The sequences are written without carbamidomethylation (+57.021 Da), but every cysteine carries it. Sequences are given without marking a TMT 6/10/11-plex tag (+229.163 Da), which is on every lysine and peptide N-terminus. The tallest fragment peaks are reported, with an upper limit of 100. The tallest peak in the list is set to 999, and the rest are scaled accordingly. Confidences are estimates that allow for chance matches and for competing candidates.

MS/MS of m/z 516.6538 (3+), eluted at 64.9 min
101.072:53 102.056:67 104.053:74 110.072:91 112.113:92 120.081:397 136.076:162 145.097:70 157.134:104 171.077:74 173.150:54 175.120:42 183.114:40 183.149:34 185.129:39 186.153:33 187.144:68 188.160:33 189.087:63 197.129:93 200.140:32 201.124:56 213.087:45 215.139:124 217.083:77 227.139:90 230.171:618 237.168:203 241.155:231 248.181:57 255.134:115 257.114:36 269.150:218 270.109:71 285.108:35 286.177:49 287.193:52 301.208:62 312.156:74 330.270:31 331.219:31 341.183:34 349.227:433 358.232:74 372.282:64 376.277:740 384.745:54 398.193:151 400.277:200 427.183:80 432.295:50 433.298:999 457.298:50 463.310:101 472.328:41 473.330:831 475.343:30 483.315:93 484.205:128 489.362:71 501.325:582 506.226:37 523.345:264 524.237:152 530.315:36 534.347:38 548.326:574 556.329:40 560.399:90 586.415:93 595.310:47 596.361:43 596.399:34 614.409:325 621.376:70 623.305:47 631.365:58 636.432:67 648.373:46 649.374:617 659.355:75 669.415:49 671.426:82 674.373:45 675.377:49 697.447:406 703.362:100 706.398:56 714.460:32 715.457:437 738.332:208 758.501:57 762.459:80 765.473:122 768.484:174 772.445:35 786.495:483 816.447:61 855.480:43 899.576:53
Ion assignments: 376.28 is y(1) +K; 433.30 is y(2) +G; 548.33 is y(3) +D; 649.37 is y(4) +T; 762.46 is y(5) +I; 287.19 is b(1) +G; 400.28 is b(2) +L; 501.33 is b(3) +T; 614.41 is b(4) +I; 715.46 is b(5) +T; 786.50 is b(6) +A; 899.58 is b(7) +I; 530.32 is y(3)-18; 631.37 is y(4)-18; 483.32 is b(3)-18; 596.40 is b(4)-18; 697.45 is b(5)-18; 768.48 is b(6)-18; 372.28 is a(2); 473.33 is a(3); 586.42 is a(4); 758.50 is a(6); 157.13 is internal AI-28; 185.13 is internal AI; 187.14 is internal LT-28; 189.09 is internal TD-28; 197.13 is internal LT-18; 215.14 is internal LT; 217.08 is internal TD; 286.18 is internal ITA; 230.17 is intact tag
Suggested sequence: GLTITAITDGK
Estimated confidence: high, 99%
Monoisotopic mass: 1546.9336 Da; Precursor error: +3.8 ppm; Bonds covered: 10 of 10; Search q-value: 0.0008

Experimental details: Protease: trypsin. Mass spectrometer: Q Exactive. Fragmentation method: HCD.